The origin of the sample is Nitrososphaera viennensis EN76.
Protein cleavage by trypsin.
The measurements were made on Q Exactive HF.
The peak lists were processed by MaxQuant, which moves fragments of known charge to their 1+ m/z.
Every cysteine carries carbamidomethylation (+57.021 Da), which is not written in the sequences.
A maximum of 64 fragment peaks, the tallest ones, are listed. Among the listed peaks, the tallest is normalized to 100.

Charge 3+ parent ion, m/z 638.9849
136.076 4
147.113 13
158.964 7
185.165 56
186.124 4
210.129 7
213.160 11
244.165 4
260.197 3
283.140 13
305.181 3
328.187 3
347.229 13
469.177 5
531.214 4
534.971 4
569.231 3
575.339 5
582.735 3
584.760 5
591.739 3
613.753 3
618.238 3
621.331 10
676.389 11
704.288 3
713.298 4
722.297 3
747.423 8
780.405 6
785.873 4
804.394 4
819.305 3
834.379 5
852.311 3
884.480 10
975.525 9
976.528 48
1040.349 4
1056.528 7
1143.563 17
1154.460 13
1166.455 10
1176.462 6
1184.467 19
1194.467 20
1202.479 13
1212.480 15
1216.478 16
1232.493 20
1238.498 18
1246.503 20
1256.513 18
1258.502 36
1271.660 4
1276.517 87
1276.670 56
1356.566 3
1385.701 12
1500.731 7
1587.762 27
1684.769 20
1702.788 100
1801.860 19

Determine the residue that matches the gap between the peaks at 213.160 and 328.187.
The spacing of 115.027 matches aspartate (D), whose residue mass is 115.027.

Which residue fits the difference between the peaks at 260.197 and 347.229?
The difference is 87.032, which corresponds to serine (S), residue mass 87.032.

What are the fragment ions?
y1 +K = 147.113, y2 +I = 260.197, y3 +S = 347.229, y5 +LD = 575.339, y6 +T = 676.389, y7 +A = 747.423, y8 +H = 884.480, y10 +GD = 1056.528, y11 +S = 1143.563, y12 +K = 1271.660, y13 +N = 1385.701, y14 +D = 1500.731, y15 +S = 1587.762, y16 +D = 1702.788, y17 +V = 1801.860, b2 +LV = 213.160, b3 +D = 328.187, b11^2 = 584.760, y15-NH3^2 = 785.873, y16-H2O = 1684.769, a2 = 185.165

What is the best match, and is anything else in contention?
LVDSDNKSGDHATLDSIK, very high